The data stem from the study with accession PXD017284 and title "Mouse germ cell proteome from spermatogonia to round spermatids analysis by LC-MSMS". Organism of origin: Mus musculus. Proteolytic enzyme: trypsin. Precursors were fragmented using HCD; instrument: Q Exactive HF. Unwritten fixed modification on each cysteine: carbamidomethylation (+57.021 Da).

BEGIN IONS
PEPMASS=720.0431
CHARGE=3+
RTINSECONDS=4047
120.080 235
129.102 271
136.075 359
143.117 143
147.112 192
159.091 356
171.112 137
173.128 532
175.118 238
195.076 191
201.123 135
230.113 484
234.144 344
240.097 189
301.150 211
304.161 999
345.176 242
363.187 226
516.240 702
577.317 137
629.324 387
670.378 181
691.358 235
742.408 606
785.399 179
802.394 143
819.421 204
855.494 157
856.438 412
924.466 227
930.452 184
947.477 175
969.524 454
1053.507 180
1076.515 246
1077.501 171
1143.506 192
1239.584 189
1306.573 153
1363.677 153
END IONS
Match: AVEKELDALLEQQNTIESK
Match confidence: high
Theoretical neutral mass: 2157.1165 Da
Precursor error: -4.2 ppm
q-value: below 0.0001
Protein: Conserved oligomeric Golgi complex subunit 4 (Cog4, Q8R1U1)
Taxon: Mus musculus
Order taken from the database: A1-V2, E3-L6, T15-I16
Matched peaks:
| m/z | ion |
|---|---|
| 129.10 | y1-H2O+ |
| 143.12 | a2+ |
| 147.11 | y1+ |
| 171.11 | b2+ |
| 234.14 | y2+ |
| 345.18 | y3-H2O+ |
| 363.19 | y3+ |
| 577.32 | y5+ |
| 670.38 | b6+ |
| 691.36 | y6+ |
| 785.40 | b7+ |
| 802.39 | y7-NH3+ |
| 819.42 | y7+ |
| 856.44 | b8+ |
| 930.45 | y8-NH3+ |
| 947.48 | y8+ |
| 969.52 | b9+ |
| 1076.52 | y9+ |
Another precursor seems to contribute: TQAVFNHTEDYILLPDER, 3+, precursor 721.02. Ions: y1+ 175.12, b2+ 230.11, b3+ 301.15, y2+ 304.16, y4+ 516.24, y5+ 629.32, y6+ 742.41, y7+ 855.49, b10+ 1143.51, b11+ 1306.57, y11+ 1363.68